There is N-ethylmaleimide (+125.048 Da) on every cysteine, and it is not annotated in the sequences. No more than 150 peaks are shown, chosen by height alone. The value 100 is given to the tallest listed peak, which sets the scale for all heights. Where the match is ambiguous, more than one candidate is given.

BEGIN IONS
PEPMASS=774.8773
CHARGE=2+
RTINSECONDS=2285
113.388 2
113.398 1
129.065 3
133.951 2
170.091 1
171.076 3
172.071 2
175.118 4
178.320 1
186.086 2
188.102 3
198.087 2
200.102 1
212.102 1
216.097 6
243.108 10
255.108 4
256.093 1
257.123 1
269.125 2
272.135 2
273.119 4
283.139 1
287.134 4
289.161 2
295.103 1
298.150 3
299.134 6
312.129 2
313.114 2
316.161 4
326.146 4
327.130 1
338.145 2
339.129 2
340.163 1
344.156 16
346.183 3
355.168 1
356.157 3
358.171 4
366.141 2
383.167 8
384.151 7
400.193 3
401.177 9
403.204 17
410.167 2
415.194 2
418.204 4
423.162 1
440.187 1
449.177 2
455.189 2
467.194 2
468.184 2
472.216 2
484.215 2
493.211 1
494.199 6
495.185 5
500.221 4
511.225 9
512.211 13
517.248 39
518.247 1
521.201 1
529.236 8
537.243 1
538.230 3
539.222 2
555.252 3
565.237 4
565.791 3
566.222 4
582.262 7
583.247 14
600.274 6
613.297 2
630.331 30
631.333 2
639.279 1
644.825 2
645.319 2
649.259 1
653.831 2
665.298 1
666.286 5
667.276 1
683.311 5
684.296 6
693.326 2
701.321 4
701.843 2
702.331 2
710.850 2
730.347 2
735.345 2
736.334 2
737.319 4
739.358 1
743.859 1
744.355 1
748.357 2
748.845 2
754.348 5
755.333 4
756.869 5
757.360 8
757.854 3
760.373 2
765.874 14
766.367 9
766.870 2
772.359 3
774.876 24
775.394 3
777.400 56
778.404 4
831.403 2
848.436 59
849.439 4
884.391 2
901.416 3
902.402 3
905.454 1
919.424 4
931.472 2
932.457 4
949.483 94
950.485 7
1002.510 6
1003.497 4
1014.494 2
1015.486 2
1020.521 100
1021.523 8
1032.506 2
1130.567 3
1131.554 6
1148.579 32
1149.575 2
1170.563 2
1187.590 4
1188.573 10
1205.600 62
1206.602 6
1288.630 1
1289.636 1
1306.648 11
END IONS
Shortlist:
- AGNTGQATAFINGGNR (almost certain, 99%)
Mods: none; Bond coverage: 15 of 15; Measured neutral mass: 1547.740 Da
Labelled peaks:
129.065	b2
172.071	int GN
175.118	y1
186.086	int GQ
188.102	int NT-CO
198.087	int NT-H2O
200.102	int QA
216.097	int NT
243.108	b3
255.108	int GNT-H2O
257.123	int GQA
269.125	int TGQ-H2O
272.135	y2-NH3
273.119	int GNT
287.134	int TGQ
289.161	y2
316.161	a4
326.146	b4-H2O
327.130	b4-NH3
344.156	b4
346.183	y3
358.171	int TGQA
383.167	b5-H2O
384.151	b5-NH3
401.177	b5
403.204	y4
500.221	y5-NH3
511.225	b6-H2O
512.211	b6-NH3
517.248	y5
518.247	y5 13C
529.236	b6
565.791	y11-H2O²⁺
582.262	b7-H2O
583.247	b7-NH3
600.274	b7
630.331	y6
631.333	y6 13C
644.825	y13-H2O²⁺
645.319	y13-NH3²⁺
653.831	y13²⁺
683.311	b8-H2O
684.296	b8-NH3
701.321	b8
701.843	y14-H2O²⁺
710.850	y14²⁺
739.358	y15²⁺
754.348	b9-H2O
755.333	b9-NH3
760.373	y7-NH3
765.874	precursor-H2O²⁺
772.359	b9
774.876	precursor²⁺
777.400	y7
778.404	y7 13C
831.403	y8-NH3
848.436	y8
849.439	y8 13C
901.416	b10-H2O
902.402	b10-NH3
919.424	b10
931.472	y9-H2O
932.457	y9-NH3
949.483	y9
950.485	y9 13C
1002.510	y10-H2O
1003.497	y10-NH3
1014.494	b11-H2O
1020.521	y10
1021.523	y10 13C
1032.506	b11
1130.567	y11-H2O
1131.554	y11-NH3
1148.579	y11
1149.575	y11 13C
1187.590	y12-H2O
1188.573	y12-NH3
1205.600	y12
1206.602	y12 13C
1288.630	y13-H2O
1289.636	y13-H2O 13C
1306.648	y13

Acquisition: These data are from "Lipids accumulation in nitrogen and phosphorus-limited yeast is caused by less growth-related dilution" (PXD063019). Species listed for the study: Yarrowia lipolytica and Rhodotorula toruloides. Experimental condition: strain: IFO0880; material: cells; method: label-free data-dependent acquisition, Orbitrap Fusion Lumos. Proteolysis was carried out with trypsin. For these spectra the fragmentation method was HCD.